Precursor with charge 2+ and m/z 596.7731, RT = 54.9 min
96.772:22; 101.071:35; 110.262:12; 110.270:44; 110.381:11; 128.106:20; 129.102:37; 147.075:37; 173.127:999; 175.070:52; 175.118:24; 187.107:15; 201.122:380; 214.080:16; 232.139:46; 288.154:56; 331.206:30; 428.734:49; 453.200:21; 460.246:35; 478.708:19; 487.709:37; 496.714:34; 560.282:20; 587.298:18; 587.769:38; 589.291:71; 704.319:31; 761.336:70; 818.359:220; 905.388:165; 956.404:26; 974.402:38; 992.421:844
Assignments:
- 147.075: int SS-28
- 173.127: a2
- 175.070: int SS
- 175.118: y1
- 187.107: int VS
- 201.122: b2
- 232.139: y2
- 288.154: b3
- 331.206: y3
- 453.200: y9^2+
- 460.246: y4
- 487.709: y10-18^2+
- 496.714: y10^2+
- 587.769: precursor-18^2+
- 589.291: y5
- 704.319: y6
- 761.336: y7
- 818.359: y8
- 905.388: y9
- 974.402: y10-18
- 992.421: y10
Candidates:
1. TVSSGGDEEVGR [confident]
Mods: none | Chemical formula: C46H77N15O22 | Calculated monoisotopic mass: 1191.5368 Da | Bonds covered: 10 of 11 | Precursor neutral mass: 1191.532 Da | Order not fixed by the main ion series: T1-V2

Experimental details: The sample: organism: Synechococcus; treatment: cyanophage infection. Enzyme: trypsin. Note that the data were acquired on Q Exactive with HCD fragmentation.